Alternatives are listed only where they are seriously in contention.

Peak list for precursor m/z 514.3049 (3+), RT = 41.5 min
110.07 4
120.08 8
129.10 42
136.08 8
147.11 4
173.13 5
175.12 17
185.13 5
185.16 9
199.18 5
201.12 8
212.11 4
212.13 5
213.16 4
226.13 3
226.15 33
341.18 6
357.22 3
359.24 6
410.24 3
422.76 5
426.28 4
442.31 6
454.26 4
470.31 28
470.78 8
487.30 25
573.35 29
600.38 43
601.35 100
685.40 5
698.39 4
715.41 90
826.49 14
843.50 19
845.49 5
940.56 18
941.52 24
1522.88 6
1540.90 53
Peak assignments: 175.12 [y1], 359.24 [y3], 487.30 [y4], 600.38 [y5], 715.41 [y6], 843.50 [y7], 940.56 [y8], 470.78 [y8²⁺], 357.22 [b3], 470.31 [b4], 601.35 [b5], 826.49 [b7], 941.52 [b8], 698.39 [y6-NH3], 442.31 [a4], 573.35 [a5], 1540.90 [precursor], 173.13 [internal-VT-CO], 185.13 [internal-LA], 201.12 [internal-VT], 226.15 [internal-PK], 341.18 [internal-PKD], 454.26 [internal-PKDI]
Candidate peptides:
1) RVTIMPKDIQLAR (confidence 99%)
PTMs: none
Formula: C67H121N21O18S
Theoretical neutral mass: 1539.8919 Da
Intensity explained: 82%
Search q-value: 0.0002
Precursor neutral mass: 1539.893 Da

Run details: The peptides come from proteins digested with trypsin. Acquired on Q Exactive HF.